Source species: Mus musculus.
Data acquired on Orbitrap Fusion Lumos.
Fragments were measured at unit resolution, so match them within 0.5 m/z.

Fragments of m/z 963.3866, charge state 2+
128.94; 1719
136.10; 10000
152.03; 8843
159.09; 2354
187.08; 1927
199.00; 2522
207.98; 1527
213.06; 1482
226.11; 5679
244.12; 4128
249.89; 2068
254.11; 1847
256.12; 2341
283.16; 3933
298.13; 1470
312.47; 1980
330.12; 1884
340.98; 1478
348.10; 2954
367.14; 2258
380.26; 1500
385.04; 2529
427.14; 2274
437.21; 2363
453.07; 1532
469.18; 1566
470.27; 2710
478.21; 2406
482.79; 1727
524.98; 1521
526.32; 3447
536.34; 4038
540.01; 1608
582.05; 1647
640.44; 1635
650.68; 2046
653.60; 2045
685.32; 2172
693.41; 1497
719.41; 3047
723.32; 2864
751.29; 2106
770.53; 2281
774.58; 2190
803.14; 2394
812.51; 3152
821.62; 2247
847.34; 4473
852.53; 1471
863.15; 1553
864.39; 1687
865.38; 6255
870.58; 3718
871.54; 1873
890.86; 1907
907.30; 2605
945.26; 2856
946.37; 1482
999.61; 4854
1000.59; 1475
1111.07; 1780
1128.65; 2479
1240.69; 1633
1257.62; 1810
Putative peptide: GEEGS[Phospho]EEEETENGPKPK
P(correct): 0.99
Modified residues: phosphorylation on S5 | Chemical formula: C74H117N20O38P | Monoisotopic mass: 1924.7575 Da | Precursor mass error: +0.6 ppm | Matched intensity: 22% | Bonds covered: 8 of 16 | Source protein: RNA polymerase-associated protein CTR9 homolog (Ctr9, Q62018) | Protein's organism: Mus musculus | Order not shown by the fragments: G1-E2, E3-E6, T10-E11, G13-K15, P16-K17
Peak labels: 159.09 = a2+, 187.08 = b2+, 244.12 = y2+, 298.13 = b3-H2O+, 526.32 = y5+, 640.44 = y6+, 821.62 = y15-H3PO4++, 852.53 = y8-H2O+, 870.58 = y8+, 871.54 = y8+ iso1, 999.61 = y9+, 1000.59 = y9+ iso1, 1128.65 = y10+, 1240.69 = y11-NH3+, 1257.62 = y11+